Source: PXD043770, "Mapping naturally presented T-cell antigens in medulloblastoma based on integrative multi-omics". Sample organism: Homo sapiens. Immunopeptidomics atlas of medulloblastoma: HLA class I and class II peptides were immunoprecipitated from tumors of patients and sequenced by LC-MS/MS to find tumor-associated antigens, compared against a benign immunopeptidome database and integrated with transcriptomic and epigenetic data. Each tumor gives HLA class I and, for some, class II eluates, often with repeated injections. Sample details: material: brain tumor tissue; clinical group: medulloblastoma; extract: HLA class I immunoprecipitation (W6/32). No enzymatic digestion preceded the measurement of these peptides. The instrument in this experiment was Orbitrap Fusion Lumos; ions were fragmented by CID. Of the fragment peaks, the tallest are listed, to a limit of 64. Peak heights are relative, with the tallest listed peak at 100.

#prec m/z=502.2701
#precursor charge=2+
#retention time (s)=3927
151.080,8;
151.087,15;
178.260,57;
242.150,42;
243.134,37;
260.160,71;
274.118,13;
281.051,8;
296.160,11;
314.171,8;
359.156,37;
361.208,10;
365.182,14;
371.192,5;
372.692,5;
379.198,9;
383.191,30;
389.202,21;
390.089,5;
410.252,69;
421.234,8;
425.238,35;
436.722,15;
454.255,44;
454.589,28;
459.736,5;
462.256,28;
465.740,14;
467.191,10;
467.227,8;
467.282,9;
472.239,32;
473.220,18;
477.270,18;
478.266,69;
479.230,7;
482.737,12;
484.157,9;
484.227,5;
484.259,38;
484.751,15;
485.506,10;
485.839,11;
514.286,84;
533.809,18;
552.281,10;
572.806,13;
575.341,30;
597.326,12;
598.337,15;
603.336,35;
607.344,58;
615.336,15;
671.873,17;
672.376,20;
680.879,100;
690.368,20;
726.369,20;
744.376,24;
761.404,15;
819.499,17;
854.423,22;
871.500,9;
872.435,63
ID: EIASITEQL (prob. 99%)
PTMs: none
Molecular formula: C43H74N10O17
Intensity explained: 40%
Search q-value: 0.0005
Protein match: Telomere-associated protein RIF1 (RIF1, Q5UIP0)
Location: 220-228
Organism: Homo sapiens
Labelled peaks:
514.286  b(5)+
260.160  y(2)+
872.435  b(8)+
242.150  y(2)-H2O+
359.156  int(TEQ)
243.134  b(2)+
603.336  y(5)+
472.239  y(4)-H2O+
383.191  b(4)-H2O+
744.376  b(7)+
854.423  b(8)-H2O+
389.202  y(3)+
690.368  y(6)+
726.369  b(7)-H2O+
473.220  y(4)-NH3+
615.336  b(6)+
761.404  y(7)+
597.326  b(6)-H2O+
296.160  b(3)-H2O+
314.171  b(3)+
371.192  y(3)-H2O+